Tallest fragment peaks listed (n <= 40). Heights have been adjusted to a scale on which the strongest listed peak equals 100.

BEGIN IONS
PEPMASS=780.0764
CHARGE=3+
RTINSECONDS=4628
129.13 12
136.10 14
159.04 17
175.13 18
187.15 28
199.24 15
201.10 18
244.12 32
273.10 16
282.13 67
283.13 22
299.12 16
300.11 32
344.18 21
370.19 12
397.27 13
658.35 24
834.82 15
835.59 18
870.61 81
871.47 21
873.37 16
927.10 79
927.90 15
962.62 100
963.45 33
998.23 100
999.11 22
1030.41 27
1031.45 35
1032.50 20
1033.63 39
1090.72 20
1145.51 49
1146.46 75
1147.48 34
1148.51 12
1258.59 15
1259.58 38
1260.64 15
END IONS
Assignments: y1 175.13, y14++ 834.82, y15++ 870.61, y16++ 927.10, y17++ 962.62, y18++ 998.23, y19++ 1033.63, y20++ 1090.72, b2 159.04, b3 273.10, b4 344.18, b5-H2O 397.27, b13-NH3 1258.59, imm(Y) 136.10
Proposed peptide: ASNAAAIALYESLGFNEATIRR [very likely]
PTMs: none | Calculated mass: 2337.2077 Da | Precursor mass error: -0.1 ppm | Intensity explained: 44% | Cleavages seen: 8 of 21 | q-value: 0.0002

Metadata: Digestion: trypsin. Spectra were acquired by HCD fragmentation; the instrument was Orbitrap Fusion. Expect fragment mass errors of up to 0.5 m/z.